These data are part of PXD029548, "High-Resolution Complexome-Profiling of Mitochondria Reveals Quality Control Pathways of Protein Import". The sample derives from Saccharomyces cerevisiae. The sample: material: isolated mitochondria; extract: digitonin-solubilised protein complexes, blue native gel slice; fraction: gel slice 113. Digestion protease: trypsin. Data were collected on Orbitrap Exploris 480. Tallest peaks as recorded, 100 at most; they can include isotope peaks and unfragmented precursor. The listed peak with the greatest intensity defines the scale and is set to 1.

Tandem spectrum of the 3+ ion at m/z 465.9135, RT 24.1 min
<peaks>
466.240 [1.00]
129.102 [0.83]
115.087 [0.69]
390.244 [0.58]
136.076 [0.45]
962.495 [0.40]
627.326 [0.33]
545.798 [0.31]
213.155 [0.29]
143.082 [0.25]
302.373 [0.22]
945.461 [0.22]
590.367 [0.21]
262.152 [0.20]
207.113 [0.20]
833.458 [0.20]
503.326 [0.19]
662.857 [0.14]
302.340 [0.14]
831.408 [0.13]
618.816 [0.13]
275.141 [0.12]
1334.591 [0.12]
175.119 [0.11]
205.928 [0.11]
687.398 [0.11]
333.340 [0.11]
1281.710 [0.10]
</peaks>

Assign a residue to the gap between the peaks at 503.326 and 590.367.
Gap: 87.041 | Match: serine (S) | Residue mass: 87.032

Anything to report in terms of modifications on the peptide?
Nope.

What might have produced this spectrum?
AAYKEENSISRK
Est. probability: 99%
Competing matches: nothing close

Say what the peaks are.
a2 at 115.087, y1-18 at 129.102, immonium Y at 136.076, b2 at 143.082, y3 at 390.244, y4 at 503.326, y9(2+) at 545.798, y5 at 590.367, y10-17(2+) at 618.816, y10(2+) at 627.326, y11(2+) at 662.857, y7 at 833.458, y8-17 at 945.461, y8 at 962.495

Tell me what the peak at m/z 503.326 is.
m/z 503.326 is identified as y4, representing the last 4 residues (ISRK), charge 1+.